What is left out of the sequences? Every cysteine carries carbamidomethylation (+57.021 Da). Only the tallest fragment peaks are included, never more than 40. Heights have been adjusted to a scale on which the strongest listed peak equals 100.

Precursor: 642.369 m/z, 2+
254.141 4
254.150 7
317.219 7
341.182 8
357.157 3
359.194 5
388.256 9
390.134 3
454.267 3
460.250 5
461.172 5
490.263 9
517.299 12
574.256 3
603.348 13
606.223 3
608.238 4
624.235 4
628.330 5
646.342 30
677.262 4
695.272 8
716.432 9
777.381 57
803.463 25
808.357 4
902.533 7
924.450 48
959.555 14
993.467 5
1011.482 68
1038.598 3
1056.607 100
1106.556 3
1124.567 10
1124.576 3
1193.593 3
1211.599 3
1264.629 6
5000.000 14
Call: NIPGVSLLSVER (99%)
Modified residues: none
Chemical formula: C56H98N16O18
Calculated mass: 1282.7245 Da
Matched intensity: 37%
Cleavages seen: 7 of 11
Explained peaks: 254.150 (internal PGV), 341.182 (internal PGVS), 454.267 (internal PGVSL), 490.263 (y4+), 603.348 (y5+), 716.432 (y6+), 803.463 (y7+), 902.533 (y8+), 959.555 (y9+), 1038.598 (y10-H2O+), 1056.607 (y10+)

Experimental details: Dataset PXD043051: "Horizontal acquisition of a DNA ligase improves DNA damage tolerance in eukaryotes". Sample species: Adineta vaga. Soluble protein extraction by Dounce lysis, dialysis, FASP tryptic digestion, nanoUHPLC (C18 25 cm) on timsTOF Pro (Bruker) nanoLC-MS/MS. Sample details: material: whole animal soluble protein extract. The digestion used trypsin. The instrument was timsTOF Pro.